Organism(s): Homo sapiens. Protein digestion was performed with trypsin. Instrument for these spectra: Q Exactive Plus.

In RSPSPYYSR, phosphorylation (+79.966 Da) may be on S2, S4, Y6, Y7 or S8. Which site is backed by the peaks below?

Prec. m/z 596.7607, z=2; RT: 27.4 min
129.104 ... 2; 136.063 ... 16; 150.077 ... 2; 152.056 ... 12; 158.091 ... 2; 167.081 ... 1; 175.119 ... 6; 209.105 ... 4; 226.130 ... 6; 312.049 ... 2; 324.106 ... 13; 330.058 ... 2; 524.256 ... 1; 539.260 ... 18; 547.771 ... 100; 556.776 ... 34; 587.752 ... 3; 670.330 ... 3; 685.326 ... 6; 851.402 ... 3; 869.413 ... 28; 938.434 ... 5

S2 is the site: RS(+79.97)PSPYYSR. b2 at 324.106 and y7 at 869.413 can be explained by S2 but not by S4. The evidence from b2 at 324.106, y5 at 685.326 and y7 at 869.413 fits S2 and not Y6. Looking at b2 at 324.106, y5 at 685.326 and y7 at 869.413, the match is with S2, not with Y7.

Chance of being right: 0.99
Explained peaks:
  158.091 y1-17
  175.119 y1
  226.130 b2-98
  324.106 b2
  547.771 parent-98^2
  587.752 parent-18^2
  670.330 b6-98
  685.326 y5
  851.402 y7-18
  869.413 y7
  938.434 y8-98